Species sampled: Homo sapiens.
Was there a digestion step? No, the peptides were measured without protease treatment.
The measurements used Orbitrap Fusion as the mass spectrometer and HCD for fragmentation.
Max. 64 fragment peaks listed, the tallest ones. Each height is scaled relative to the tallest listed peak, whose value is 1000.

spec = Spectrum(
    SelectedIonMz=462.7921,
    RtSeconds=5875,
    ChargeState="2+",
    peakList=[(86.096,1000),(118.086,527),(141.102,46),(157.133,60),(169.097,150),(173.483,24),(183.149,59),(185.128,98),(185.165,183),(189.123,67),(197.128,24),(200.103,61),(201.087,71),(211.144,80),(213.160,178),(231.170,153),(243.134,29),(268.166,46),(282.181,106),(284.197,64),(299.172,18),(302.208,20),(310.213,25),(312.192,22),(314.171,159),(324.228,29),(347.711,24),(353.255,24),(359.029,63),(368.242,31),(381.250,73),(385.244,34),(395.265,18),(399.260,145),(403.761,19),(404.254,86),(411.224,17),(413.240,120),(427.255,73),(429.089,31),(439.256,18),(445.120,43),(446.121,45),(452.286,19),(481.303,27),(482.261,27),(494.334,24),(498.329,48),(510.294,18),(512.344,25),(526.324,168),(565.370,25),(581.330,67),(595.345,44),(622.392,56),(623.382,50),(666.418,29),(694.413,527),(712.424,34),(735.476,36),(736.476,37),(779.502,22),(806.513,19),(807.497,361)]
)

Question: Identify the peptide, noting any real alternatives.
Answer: {"VLAELPALV": "99%"}

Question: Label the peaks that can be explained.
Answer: 86.096 -> immonium L/I, 118.086 -> y1, 694.413 -> b7, 807.497 -> b8, 185.165 -> a2, 213.160 -> b2, 526.324 -> b5, 314.171 -> internal-LAE, 231.170 -> y2, 169.097 -> internal-PA, 399.260 -> y4, 413.240 -> b4, 282.181 -> internal-LPA, 185.128 -> internal-LA, 211.144 -> internal-LP, 427.255 -> internal-LAEL, 381.250 -> y4-H2O, 201.087 -> internal-AE, 284.197 -> b3, 157.133 -> internal-LA-CO, 183.149 -> internal-LP-CO, 623.382 -> b6, 498.329 -> a5, 141.102 -> internal-PA-CO, 712.424 -> y7, 385.244 -> a4, 666.418 -> a7, 243.134 -> internal-EL, 512.344 -> y5, 779.502 -> a8, 302.208 -> y3, 395.265 -> internal-LPAL, 411.224 -> internal-AELP